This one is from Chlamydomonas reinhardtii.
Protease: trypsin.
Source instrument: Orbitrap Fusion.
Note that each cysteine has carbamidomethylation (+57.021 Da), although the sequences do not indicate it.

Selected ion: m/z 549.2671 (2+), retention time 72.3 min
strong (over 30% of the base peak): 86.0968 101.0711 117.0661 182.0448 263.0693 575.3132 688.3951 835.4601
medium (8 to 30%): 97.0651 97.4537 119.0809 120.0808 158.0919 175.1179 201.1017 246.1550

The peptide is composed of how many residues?
9 residues.

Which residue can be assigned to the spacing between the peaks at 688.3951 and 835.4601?
Measured gap 147.0650 versus residue mass 147.0684: a match to phenylalanine (F).

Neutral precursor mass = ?
The neutral mass is 1096.520 Da, from (m/z − 1.00728) × 2.

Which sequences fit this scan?
DM(ox)FLTVEAR
ID confidence: 99%
Competing matches: none close

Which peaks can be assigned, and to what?
86.10: imm L/I, 120.08: imm F, 158.09: y1-17, 175.12: y1, 246.16: y2, 263.07: b2, 575.31: y5, 688.40: y6, 835.46: y7

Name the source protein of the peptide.
Uncharacterized protein (CHLRE_12g545850v5, A8IY81), residues 362 to 370.

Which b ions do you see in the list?
b2.

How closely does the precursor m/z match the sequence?
The error is -2.4 ppm relative to the theoretical m/z of 549.2684.

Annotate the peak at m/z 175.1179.
m/z 175.1179 corresponds to y1, i.e. the last residue (R), charge 1+.